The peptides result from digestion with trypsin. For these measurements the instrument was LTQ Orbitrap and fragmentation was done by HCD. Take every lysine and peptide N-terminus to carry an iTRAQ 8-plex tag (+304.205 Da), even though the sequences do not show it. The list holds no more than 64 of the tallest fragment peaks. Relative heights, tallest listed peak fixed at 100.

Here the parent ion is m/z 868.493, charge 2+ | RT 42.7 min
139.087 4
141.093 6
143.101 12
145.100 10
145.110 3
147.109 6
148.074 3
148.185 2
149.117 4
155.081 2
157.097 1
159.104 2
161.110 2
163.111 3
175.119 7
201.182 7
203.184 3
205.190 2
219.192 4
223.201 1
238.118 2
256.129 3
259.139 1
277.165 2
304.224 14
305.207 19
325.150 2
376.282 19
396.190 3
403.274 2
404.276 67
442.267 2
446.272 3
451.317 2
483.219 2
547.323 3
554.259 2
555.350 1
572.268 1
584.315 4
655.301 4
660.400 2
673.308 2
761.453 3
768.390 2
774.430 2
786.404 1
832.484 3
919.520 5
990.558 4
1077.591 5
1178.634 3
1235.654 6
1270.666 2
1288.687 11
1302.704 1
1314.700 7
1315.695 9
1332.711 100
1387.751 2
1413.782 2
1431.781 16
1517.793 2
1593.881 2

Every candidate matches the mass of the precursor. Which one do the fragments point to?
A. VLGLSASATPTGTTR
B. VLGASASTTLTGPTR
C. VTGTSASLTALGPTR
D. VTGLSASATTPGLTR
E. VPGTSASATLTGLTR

Final answer: E, VPGTSASATLTGLTR. Looking at matched b and y ions, we get 3 for A, 3 for B, 3 for C, 4 for D and 13 for E.

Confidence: very high
Interpreted peaks: 155.08 PG internal; 175.12 y1; 238.12 PGT-18 internal; 256.13 PGT internal; 259.14 y2-17; 376.28 a1; 404.28 b1; 446.27 y4; 547.32 y5; 660.40 y6; 761.45 y7; 832.48 y8; 919.52 y9; 990.56 y10; 1077.59 y11; 1178.63 y12; 1235.65 y13; 1314.70 y14-18; 1315.70 y14-17; 1332.71 y14